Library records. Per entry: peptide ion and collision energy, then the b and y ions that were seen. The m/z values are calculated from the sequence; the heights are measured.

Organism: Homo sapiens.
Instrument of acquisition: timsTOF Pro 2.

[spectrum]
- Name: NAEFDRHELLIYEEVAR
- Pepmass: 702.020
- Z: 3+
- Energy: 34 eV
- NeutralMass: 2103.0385
Peak m/z	I	Ion
315.130	1891	b3
345.224	1522	y3
383.690	4021	y6++
435.696	2761	b7++
440.232	2391	y7++
474.267	848	y4
500.218	978	b8++
556.760	8130	b9++
577.225	1957	b5
603.310	2283	y5
613.302	10000	b10++
669.844	3174	b11++
686.367	1957	y11++
733.326	1587	b6
751.375	3674	b12++
764.418	1152	y12++
766.373	6782	y6
815.897	2369	b13++
821.931	2500	y13++
870.385	1348	b7
879.457	3760	y7
880.418	1652	b14++
895.465	2566	y14++
959.987	1804	y15++
992.541	1804	y8
995.505	1261	y16++
999.428	1565	b8
1105.625	1239	y9
1112.512	674	b9
1225.596	978	b10
1234.668	1022	y10
1338.680	826	b11

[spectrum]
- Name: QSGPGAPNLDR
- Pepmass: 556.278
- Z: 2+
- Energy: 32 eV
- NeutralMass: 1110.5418
Peak m/z	I	Ion
290.146	4241	y2
370.172	4009	b4
517.273	2305	y4
614.326	10000	y5
685.363	1890	y6
742.384	1060	y7
839.437	2074	y8
896.458	3271	y9
983.490	2396	y10

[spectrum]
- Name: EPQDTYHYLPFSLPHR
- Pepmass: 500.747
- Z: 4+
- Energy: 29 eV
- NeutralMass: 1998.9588
Peak m/z	I	Ion
312.178	6592	y2
409.231	10000	y3
427.238	6362	y7++
470.188	2727	b4
522.315	3806	y4
574.256	1534	b9++
609.347	5513	y5
622.783	3579	b10++
756.415	4204	y6
853.468	4319	y7
871.358	3467	b7
966.552	3467	y8
1034.421	2046	b8
1147.505	1136	b9
1478.659	511	b12

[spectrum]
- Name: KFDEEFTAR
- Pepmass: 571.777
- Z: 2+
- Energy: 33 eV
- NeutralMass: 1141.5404
Peak m/z	I	Ion
494.272	6074	y4
520.240	2803	b4
623.315	3083	y5
752.357	3364	y6
796.351	5234	b6
867.384	10000	y7
897.399	4299	b7
968.436	6821	b8
1014.453	934	y8

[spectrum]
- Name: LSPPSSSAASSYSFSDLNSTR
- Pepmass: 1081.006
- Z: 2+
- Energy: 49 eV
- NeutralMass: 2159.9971
Peak m/z	I	Ion
590.326	6763	y5
656.325	10000	b7
705.353	5903	y6
727.362	5142	b8
798.399	4856	b9
885.431	3713	b10
939.453	6001	y8
972.463	4570	b11
1026.485	5049	y9
1135.527	2476	b12
1189.548	3333	y10
1363.612	5522	y12
1434.650	7808	y13
1505.687	2000	y14